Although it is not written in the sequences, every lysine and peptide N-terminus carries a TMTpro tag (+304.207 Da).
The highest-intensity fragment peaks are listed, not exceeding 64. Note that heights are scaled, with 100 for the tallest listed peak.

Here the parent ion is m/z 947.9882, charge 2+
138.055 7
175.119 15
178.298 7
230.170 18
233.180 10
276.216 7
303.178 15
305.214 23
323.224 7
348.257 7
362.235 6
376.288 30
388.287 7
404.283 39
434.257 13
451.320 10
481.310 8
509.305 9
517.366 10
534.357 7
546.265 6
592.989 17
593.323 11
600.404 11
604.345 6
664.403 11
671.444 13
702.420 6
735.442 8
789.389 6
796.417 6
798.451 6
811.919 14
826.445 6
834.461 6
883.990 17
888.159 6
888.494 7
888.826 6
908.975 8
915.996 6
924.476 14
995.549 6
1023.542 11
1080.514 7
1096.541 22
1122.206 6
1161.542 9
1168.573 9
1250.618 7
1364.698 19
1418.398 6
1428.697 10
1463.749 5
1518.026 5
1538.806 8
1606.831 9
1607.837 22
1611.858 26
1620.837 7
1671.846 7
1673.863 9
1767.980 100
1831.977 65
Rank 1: VLM[+15.9949]APPSM[+15.9949]VSNEQR
Match confidence: 99%
Close rivals: n/a
Molecular formula: C73[13C]7H136N20[15N]2O26S2 | Monoisotopic mass: 1893.9613 Da | Precursor error: +0.3 ppm | Matched intensity: 25% | Cleavages seen: 8 of 13 | Source protein: Exportin-4 (Xpo4, Q9ESJ0) | Organism: Mus musculus | Order taken from the database: P5-S10
Peak assignments: 404.283 b1; 376.288 a1; 305.214 tag ion; 1096.541 y10-CH4SO; 175.119 y1; 303.178 y2; 671.444 b4-CH4SO; 600.404 b3-CH4SO; 664.403 b3; 517.366 b2; 735.442 b4; 546.265 y4; 1463.749 b11

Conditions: Biological source: Mus musculus. The sample: strain: C57BL/6J; genotype: wild type; mixed in run: ages 6, 15, 24 and 30 months. The peptides result from digestion with trypsin. Instrument = Orbitrap Fusion Lumos.